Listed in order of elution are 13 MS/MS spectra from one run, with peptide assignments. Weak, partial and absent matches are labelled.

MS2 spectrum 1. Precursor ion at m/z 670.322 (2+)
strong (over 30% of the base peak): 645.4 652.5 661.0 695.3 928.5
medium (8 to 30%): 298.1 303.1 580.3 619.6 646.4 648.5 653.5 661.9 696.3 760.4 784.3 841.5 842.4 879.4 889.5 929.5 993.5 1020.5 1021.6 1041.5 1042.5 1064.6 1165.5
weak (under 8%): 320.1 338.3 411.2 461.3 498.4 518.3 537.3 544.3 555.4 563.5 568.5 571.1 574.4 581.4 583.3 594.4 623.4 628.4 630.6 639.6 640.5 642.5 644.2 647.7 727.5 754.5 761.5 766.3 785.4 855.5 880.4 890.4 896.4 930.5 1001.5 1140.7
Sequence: YRMEDALNATR
Match confidence: 99%
Fragment matches:
- y6, 645.4
- b5, 695.3
- prec-H2O²⁺, 661.0
- y9, 1020.5
- y6 13C, 646.4
- b5 13C, 696.3
- b4, 580.3
- y7, 760.4
- y9 13C, 1021.6
- y8, 889.5
- b2-NH3, 303.1
- b9, 1064.6
- b8, 993.5
- b10, 1165.5
- b7, 879.4
- b6, 766.3
- y4, 461.3
- y5, 574.4
- y6-NH3, 628.4
- b7 13C, 880.4
- y7 13C, 761.5
- y8 13C, 890.4
- b2, 320.1
- b4 13C, 581.4

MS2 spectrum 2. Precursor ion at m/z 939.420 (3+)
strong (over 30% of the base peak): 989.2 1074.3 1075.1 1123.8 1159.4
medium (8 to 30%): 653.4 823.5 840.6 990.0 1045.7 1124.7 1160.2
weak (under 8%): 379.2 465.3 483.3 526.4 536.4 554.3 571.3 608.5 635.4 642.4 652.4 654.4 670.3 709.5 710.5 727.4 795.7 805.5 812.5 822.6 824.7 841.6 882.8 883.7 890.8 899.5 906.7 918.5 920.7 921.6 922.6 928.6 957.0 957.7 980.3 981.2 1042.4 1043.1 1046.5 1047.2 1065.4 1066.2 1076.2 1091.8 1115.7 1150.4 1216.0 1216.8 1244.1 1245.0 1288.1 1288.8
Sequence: GNASGLAVGLPDGQM[Oxidation]GNSEVGHM[Oxidation]NMGAGR
Match confidence: 35%
Close rivals: GNASGLAVGLPDGQM[Oxidation]GNSEVGHMNM[Oxidation]GAGR (30%); GNASGLAVGLPDGQMGNSEVGHM[Oxidation]NM[Oxidation]GAGR (25%)
The site of the modification is ambiguous.
Fragment matches, assuming the first:
- y21²⁺, 1074.3
- y19²⁺, 989.2
- y22²⁺, 1123.8
- y23²⁺, 1159.4
- y20²⁺ or y10, 1045.7
- b10, 840.6
- b8-NH3, 653.4
- b10-NH3, 823.5
- b7-NH3, 554.3
- b8, 670.3
- b8-H2O, 652.4
- b10 13C, 841.6
- y24²⁺, 1216.0
- y25²⁺, 1244.1
- b10-NH3 13C, 824.7
- b8-NH3 13C, 654.4
- b6-NH3, 483.3
- b9, 727.4

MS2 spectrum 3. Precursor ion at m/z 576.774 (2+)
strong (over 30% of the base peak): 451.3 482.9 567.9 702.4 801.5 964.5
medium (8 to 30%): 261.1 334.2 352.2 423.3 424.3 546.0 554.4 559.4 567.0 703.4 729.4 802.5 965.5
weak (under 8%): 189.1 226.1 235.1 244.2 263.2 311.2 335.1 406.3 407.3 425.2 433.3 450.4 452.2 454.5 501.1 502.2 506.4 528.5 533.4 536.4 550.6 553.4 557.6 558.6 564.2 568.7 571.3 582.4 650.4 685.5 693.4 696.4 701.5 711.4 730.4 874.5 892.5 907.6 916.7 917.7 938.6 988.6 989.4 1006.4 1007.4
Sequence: STYVMFYNK
Match confidence: 99%
Fragment matches:
- prec-H2O²⁺, 567.9
- y5, 702.4
- y7, 964.5
- y6, 801.5
- y7²⁺, 482.9
- b4, 451.3
- b3-H2O, 334.2
- y7 13C, 965.5
- y3, 424.3
- b3, 352.2
- y4-NH3 or a5, 554.4
- y5 13C, 703.4
- b6, 729.4
- y6 13C, 802.5
- a4, 423.3
- y2, 261.1
- y4, 571.3
- b5-H2O, 564.2
- b7, 892.5
- b4-H2O, 433.3
- b2, 189.1
- b6-H2O, 711.4
- b8, 1006.4
- b4 13C, 452.2
- y3-NH3, 407.3
- b6 13C, 730.4
- y3 13C, 425.2
- b7-H2O, 874.5
- b8-NH3, 989.4
- b8 13C, 1007.4
- y3-H2O, 406.3
- y2-NH3, 244.2
- b5, 582.4

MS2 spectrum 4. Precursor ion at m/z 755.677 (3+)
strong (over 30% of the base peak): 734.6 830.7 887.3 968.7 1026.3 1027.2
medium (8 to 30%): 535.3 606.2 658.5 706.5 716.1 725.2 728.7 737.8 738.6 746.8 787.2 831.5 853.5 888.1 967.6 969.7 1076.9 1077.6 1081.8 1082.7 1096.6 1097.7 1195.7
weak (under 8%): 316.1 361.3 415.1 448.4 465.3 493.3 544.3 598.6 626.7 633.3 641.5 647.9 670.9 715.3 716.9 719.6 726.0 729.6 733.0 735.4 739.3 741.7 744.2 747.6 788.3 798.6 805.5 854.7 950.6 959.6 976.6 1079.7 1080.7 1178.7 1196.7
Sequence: LTDYISAADGSM[Oxidation]YLDKNDKE
Match confidence: 90%
Fragment matches:
- y18²⁺, 1026.3
- y15²⁺, 830.7
- y16²⁺, 887.3
- y17²⁺, 968.7
- y14²⁺, 787.2
- y12²⁺, 716.1
- y19²⁺, 1076.9
- y11²⁺, 658.5
- b5, 606.2
- y5, 633.3
- b4, 493.3

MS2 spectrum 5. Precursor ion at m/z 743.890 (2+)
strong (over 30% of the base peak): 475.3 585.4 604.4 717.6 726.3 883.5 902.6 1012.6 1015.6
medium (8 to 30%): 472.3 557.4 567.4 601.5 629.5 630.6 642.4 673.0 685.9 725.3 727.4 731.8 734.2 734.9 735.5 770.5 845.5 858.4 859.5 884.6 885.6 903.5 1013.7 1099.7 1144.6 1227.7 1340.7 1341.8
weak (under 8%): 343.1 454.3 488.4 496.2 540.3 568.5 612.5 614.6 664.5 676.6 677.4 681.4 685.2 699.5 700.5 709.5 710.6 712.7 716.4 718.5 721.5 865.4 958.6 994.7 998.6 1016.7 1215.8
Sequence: AAEAELGQIESQLK
Match confidence: 99%
Fragment matches:
- y8, 902.6
- b10, 1012.6
- y9, 1015.6
- y4, 475.3
- b6, 585.4
- y5, 604.4
- b9, 883.5
- y6, 717.6
- b13, 1340.7
- y12²⁺, 673.0
- y7, 845.5
- prec-H2O²⁺, 734.9
- y8 13C, 903.5
- y10, 1144.6
- b12, 1227.7
- b6-H2O, 567.4
- b13 13C, 1341.8
- b5, 472.3
- b8, 770.5
- b7, 642.4
- b11, 1099.7
- a6, 557.4
- b10 13C, 1013.7
- y6 13C, 718.5
- y6-NH3, 700.5
- b4, 343.1
- y9 13C, 1016.7
- b6-H2O 13C, 568.5
- y9-NH3, 998.6
- b10-H2O, 994.7
- y11, 1215.8
- b5-H2O, 454.3

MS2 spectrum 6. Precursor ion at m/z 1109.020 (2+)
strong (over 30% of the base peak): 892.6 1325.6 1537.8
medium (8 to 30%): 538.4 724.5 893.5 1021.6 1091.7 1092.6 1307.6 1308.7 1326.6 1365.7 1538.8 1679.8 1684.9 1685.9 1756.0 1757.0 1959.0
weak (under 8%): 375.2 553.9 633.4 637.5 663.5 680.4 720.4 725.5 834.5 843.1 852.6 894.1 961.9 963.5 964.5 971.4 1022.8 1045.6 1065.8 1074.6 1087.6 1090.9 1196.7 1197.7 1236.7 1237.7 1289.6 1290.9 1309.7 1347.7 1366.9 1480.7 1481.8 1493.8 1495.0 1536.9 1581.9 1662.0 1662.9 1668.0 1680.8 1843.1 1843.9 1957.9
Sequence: LYNAAFGDEQSEPASVYDIK
Match confidence: 99%
Fragment matches:
- y8, 892.6
- b12, 1325.6
- y14, 1537.8
- y8 13C, 893.5
- y15, 1684.9
- b12 13C, 1326.6
- y14 13C, 1538.8
- y15 13C, 1685.9
- b12-NH3, 1308.7
- y10-NH3 or b10-H2O, 1091.7
- y9, 1021.6
- b12-H2O, 1307.6
- y12, 1365.7
- y4, 538.4
- b16, 1679.8
- y6, 724.5
- y16 13C, 1757.0
- b18 13C, 1959.0
- y16, 1756.0
- b14, 1493.8
- b11, 1196.7
- b18, 1957.9
- b6, 680.4
- y9 13C, 1022.8
- b6-NH3, 663.5
- b16 13C, 1680.8
- b8, 852.6
- y11, 1236.7
- y12 13C, 1366.9
- b9-H2O, 963.5
- y6 13C, 725.5
- y13, 1480.7
- y3, 375.2
- y15-NH3, 1668.0
- y5, 637.5
- y15²⁺, 843.1
- b12-NH3 13C, 1309.7
- y12-H2O, 1347.7
- b14 13C, 1495.0
- b11 13C, 1197.7
- b7-NH3, 720.4
- b8-H2O, 834.5
- y13 13C, 1481.8

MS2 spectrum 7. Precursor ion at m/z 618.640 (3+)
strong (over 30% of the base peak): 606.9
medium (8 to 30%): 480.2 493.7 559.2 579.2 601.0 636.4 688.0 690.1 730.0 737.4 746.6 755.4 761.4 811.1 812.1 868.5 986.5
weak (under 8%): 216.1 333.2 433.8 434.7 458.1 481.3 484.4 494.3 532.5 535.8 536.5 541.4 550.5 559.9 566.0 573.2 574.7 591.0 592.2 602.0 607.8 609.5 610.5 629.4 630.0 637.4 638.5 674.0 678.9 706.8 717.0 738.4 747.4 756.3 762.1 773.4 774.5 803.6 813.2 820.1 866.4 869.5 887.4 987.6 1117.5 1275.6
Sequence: NTELDTVNVMTGVFTGR
Match confidence: 99%
Fragment matches:
- y4, 480.2
- b11-H2O²⁺, 601.0
- b13²⁺, 688.0
- y6, 636.4
- y7, 737.4
- y15-H2O²⁺, 811.1
- y14-H2O²⁺, 746.6
- b9²⁺, 493.7
- b9, 986.5
- y8, 868.5
- y5, 579.2
- b14²⁺, 761.4
- y13-H2O²⁺, 690.1
- y14²⁺ or b7-H2O, 755.4
- b10²⁺, 559.2
- y6 13C, 637.4
- y15²⁺, 820.1
- y10²⁺, 541.4
- b8, 887.4
- y7 13C, 738.4
- y3, 333.2
- b7, 773.4
- y4 13C, 481.3
- y9²⁺, 484.4
- b9 13C, 987.6
- b13-H2O²⁺, 678.9
- b2, 216.1
- b5, 573.2
- y8²⁺, 434.7
- y11²⁺, 591.0
- b10, 1117.5
- b12, 1275.6

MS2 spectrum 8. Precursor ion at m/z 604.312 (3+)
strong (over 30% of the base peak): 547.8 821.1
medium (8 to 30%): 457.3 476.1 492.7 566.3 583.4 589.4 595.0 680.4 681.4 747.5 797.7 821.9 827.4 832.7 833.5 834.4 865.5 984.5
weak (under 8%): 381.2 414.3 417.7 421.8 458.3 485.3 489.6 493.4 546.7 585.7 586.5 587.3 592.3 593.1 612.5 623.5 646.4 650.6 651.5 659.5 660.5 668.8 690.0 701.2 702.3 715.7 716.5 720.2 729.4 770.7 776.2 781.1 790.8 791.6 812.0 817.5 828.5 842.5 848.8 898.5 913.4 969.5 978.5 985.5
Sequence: LQEATDALAAFGEIYAK
Match confidence: 90%
Fragment matches:
- y6, 680.4
- y7, 827.4
- b9²⁺, 457.3
- b11²⁺, 566.3
- b10²⁺, 492.7
- b15²⁺, 797.7
- b10, 984.5
- y4-H2O or y9-H2O²⁺, 476.1
- y6 13C, 681.4
- b12²⁺, 595.0
- y8, 898.5
- b8, 842.5
- y7 13C, 828.5
- b9, 913.4
- y3, 381.2
- b7, 729.4
- b10 13C, 985.5
- y5, 623.5
- y9, 969.5

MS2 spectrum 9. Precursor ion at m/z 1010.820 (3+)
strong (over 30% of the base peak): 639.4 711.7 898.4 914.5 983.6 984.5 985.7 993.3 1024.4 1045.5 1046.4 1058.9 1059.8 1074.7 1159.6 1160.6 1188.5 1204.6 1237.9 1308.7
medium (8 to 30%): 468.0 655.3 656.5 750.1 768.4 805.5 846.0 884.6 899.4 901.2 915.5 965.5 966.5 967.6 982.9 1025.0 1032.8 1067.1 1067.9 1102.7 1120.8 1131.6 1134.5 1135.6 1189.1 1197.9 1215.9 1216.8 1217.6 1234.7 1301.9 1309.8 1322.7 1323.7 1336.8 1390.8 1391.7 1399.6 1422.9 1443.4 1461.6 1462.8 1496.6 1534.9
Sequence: LNTDIVGGNVPDIILSSYNM[Oxidation]PMDSYASK
Match confidence: 45%
Close rivals: LNTDIVGGNVPDIILSSYNMPM[Oxidation]DSYASK (40%)
The site of the modification is ambiguous.
Fragment matches, assuming the first:
- b10, 983.6
- y10 or y21²⁺, 1159.6
- y22²⁺, 1188.5
- y8, 898.4
- y23²⁺, 1237.9
- b10 13C, 984.5
- y9, 1045.5
- b13, 1308.7
- y18²⁺, 1024.4
- b14²⁺, 711.7
- b6-NH3, 639.4
- y14²⁺, 805.5
- b13 13C, 1309.8
- y11, 1322.7
- b20²⁺, 1067.1
- b10-H2O, 965.5
- y13, 1496.6
- b9, 884.6
- y11 13C, 1323.7
- y8 13C, 899.4
- b15, 1534.9

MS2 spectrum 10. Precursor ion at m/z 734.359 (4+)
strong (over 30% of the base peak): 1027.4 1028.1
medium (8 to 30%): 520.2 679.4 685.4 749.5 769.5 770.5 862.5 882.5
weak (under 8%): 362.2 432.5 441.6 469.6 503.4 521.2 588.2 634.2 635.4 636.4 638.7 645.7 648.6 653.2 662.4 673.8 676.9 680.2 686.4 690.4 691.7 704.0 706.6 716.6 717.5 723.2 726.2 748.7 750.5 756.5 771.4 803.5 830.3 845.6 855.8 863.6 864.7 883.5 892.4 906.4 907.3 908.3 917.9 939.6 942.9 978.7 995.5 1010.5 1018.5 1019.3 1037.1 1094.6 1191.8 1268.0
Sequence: LQAAAAADGLPDMAQAYNNWLNPYIDK
Match confidence: 90%
Fragment matches:
- y17²⁺, 1027.4
- b10, 882.5
- b9, 769.5
- y6, 749.5
- y7, 862.5
- b9 13C, 770.5
- y4-H2O, 520.2
- b10 13C, 883.5
- y6 13C, 750.5
- y7 13C, 863.6
- b12, 1094.6
- y16²⁺, 978.7
- y4-H2O 13C, 521.2

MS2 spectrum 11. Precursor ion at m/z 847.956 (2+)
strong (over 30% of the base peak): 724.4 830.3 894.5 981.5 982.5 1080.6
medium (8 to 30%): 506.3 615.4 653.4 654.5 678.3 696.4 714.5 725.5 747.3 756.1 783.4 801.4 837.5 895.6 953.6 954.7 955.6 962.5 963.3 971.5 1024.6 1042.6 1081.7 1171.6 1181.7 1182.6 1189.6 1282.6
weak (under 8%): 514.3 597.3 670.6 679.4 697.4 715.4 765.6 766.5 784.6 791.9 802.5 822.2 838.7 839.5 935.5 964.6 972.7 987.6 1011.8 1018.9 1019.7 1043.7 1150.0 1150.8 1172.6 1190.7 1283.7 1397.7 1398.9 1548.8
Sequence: ALLDTTVSGIAFDMLK
Match confidence: 99%
Fragment matches:
- y9, 981.5
- y8, 894.5
- y6, 724.4
- y9 13C, 982.5
- y10, 1080.6
- y5, 653.4
- b7-H2O, 696.4
- y11, 1181.7
- y8 13C, 895.6
- b10-H2O, 953.6
- y7, 837.5
- b10, 971.5
- y4, 506.3
- b8, 801.4
- y6 13C, 725.5
- y10 13C, 1081.7
- y14²⁺, 756.1
- b7, 714.5
- b8-H2O, 783.4
- b11-H2O, 1024.6
- b11, 1042.6
- b6, 615.4
- y11 13C, 1182.6
- y12, 1282.6
- y5 13C, 654.5
- b10-H2O 13C, 954.7
- b12-H2O, 1171.6
- b12, 1189.6
- b6-H2O, 597.3
- y13 13C, 1398.9
- y13, 1397.7
- b15, 1548.8
- b11 13C, 1043.7
- b12-H2O 13C, 1172.6
- b10 13C, 972.7
- b8 13C, 802.5
- y12 13C, 1283.7
- b7 13C, 715.4
- b12 13C, 1190.7
- y9-NH3, 964.6
- b5, 514.3

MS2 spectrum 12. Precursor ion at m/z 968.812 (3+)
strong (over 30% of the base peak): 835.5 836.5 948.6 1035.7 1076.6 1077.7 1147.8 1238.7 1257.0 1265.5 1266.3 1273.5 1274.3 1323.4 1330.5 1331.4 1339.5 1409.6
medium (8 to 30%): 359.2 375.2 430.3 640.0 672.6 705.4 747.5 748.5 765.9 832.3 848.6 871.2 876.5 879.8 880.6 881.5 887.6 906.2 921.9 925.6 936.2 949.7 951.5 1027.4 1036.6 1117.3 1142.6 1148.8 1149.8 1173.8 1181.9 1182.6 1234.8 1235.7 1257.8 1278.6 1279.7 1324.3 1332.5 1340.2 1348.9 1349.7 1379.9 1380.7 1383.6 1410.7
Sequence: NIFPFQESADEMFNSAQIYELAVLK
Match confidence: 99%
Fragment matches:
- b18²⁺, 1035.7
- y7, 835.5
- y23²⁺, 1339.5
- y9, 1076.6
- y22²⁺, 1265.5
- y8, 948.6
- b22²⁺, 1273.5
- b23²⁺, 1323.4
- b12, 1409.6
- y10, 1147.8
- y7 13C, 836.5
- y9 13C, 1077.7
- b24²⁺, 1379.9
- b3, 375.2
- y11, 1234.8
- b12 13C, 1410.7
- y10 13C, 1148.8
- y11 13C, 1235.7
- b12²⁺, 705.4
- b11, 1278.6
- b11 13C, 1279.7
- y3, 359.2
- b7, 876.5
- y16²⁺, 936.2
- y6, 672.6
- y8 13C, 949.7
- y4, 430.3
- b19²⁺, 1117.3
- y13²⁺, 748.5
- b6, 747.5

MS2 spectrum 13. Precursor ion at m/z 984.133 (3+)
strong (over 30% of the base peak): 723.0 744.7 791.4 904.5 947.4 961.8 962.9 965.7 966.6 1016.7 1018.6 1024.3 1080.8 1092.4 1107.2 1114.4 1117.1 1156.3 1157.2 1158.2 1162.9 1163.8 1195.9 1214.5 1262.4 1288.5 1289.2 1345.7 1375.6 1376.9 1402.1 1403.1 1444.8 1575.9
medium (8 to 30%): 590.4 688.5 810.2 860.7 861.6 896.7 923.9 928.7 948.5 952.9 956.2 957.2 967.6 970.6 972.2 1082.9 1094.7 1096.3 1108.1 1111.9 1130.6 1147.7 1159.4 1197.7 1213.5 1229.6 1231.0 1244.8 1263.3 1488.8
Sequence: M[Oxidation]ITDIVEESIDTVIGDGQNIDDWDLK
Match confidence: 90%
Fragment matches:
- y12, 1375.6
- b13-H2O²⁺, 723.0
- y6, 791.4
- y13²⁺, 744.7
- b20²⁺, 1080.8
- b14, 1575.9
- y24²⁺, 1345.7
- b25²⁺, 1403.1
- b8, 947.4
- y8, 1018.6
- y7, 904.5
- b19²⁺, 1024.3
- b22²⁺, 1195.9
- b23²⁺, 1288.5
- y25²⁺, 1402.1
- y12²⁺, 688.5
- b10, 1147.7
- y13, 1488.8
- b5, 590.4
- b8 13C, 948.5

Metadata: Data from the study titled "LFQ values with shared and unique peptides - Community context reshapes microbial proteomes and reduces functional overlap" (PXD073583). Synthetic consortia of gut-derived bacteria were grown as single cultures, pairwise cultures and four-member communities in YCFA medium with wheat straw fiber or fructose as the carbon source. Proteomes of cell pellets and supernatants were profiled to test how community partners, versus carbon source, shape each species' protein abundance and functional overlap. Experimental condition: medium: YCFA medium. The proteins were cleaved with trypsin. Fragmentation = CID. Fragment masses are of low resolution, good to about 0.5 m/z.